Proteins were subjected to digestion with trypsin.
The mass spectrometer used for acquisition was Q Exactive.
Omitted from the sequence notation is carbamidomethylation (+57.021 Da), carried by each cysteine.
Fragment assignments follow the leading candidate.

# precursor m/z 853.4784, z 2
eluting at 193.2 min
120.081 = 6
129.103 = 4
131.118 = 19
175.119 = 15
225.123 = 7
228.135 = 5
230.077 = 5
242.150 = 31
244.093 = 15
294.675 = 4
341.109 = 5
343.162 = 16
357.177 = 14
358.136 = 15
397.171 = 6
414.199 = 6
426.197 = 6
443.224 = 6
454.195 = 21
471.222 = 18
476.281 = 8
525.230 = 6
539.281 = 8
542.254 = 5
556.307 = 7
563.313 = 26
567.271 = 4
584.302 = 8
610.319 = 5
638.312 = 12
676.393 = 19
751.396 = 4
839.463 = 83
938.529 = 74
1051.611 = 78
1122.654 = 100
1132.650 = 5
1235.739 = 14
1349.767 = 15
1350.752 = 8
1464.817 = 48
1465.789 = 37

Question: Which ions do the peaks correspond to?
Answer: 1122.654 -> y10 | 839.463 -> y7 | 1051.611 -> y9 | 938.529 -> y8 | 1464.817 -> y13 | 242.150 -> b2 | 563.313 -> y5 | 454.195 -> b4-17 | 676.393 -> y6 | 471.222 -> b4 | 343.162 -> internal-DNL | 358.136 -> internal-QDN | 244.093 -> internal-QD | 1349.767 -> y12 | 175.119 -> y1 | 357.177 -> b3 | 1235.739 -> y11 | 638.312 -> b6-17 | 476.281 -> y4 | 584.302 -> b5 | 556.307 -> a5 | 225.123 -> b2-17 | 414.199 -> internal-DNLA | 443.224 -> a4 | 228.135 -> internal-NL | 230.077 -> internal-DN | 751.396 -> b7-17 | 567.271 -> b5-17

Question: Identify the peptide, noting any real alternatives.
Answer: IQDNLALVYLSSITR (99%)